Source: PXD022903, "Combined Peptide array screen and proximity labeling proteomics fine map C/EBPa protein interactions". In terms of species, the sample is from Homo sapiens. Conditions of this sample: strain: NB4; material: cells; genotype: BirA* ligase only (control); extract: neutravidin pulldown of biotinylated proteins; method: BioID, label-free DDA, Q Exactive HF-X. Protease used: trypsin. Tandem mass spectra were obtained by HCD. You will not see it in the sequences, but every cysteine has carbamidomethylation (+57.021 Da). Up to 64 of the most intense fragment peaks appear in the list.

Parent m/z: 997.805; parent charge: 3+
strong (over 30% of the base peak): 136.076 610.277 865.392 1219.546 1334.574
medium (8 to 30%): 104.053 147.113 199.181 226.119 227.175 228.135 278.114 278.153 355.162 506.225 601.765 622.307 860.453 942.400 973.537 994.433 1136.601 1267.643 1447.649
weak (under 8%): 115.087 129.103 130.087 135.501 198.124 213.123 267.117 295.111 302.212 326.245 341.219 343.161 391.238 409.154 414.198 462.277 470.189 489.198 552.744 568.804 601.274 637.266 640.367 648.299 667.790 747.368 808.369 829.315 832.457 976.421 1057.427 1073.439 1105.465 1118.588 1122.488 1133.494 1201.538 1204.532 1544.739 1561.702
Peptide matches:
* LLVGAADGYLYMYNLDPQEGGECALMK (confidence 99%)
Mods: only the fixed ones; Elemental formula: C132H203N31O42S3; Calculated mass: 2990.3864 Da; Intensity explained: 91%; From protein: WD repeat domain phosphoinositide-interacting protein 2 (WIPI2, Q9Y4P8); Residues: 345-371; Measured neutral mass: 2990.393 Da; Order not shown by the fragments: G4-D7, G8-Y9, G21-E22
Fragment matches: 104.053 immonium M, 129.103 y1-H2O+, 130.087 y1-NH3+, 136.076 immonium Y, 147.113 y1+, 198.124 internal PQ-CO, 199.181 a2+, 226.119 internal PQ, 227.175 b2+, 228.135 internal NL, 267.117 internal YM-CO, 278.114 internal YN, 278.153 y2+, 295.111 internal YM, 326.245 b3+, 341.219 internal LVGA, 343.161 internal NLD, 355.162 internal PQE, 391.238 y3+, 409.154 internal MYN, 462.277 y4+, 470.189 internal DPQE, 506.225 internal YNLD, 552.744 y10-H2O++, 601.274 y11-H2O++, 601.765 y11-NH3++, 610.277 y11++, 622.307 y5+, 640.367 b7+, 667.790 y12++, 808.369 y7+, 832.457 a9+, 860.453 b9+, 865.392 y8+, 973.537 b10+, 976.421 y9-H2O+, 994.433 y9+, 1105.465 y10-NH3+, 1118.588 b11-H2O+, 1122.488 y10+, 1136.601 b11+, 1201.538 y11-H2O+, 1219.546 y11+, 1267.643 b12+, 1334.574 y12+, 1447.649 y13+, 1544.739 b14+, 1561.702 y14+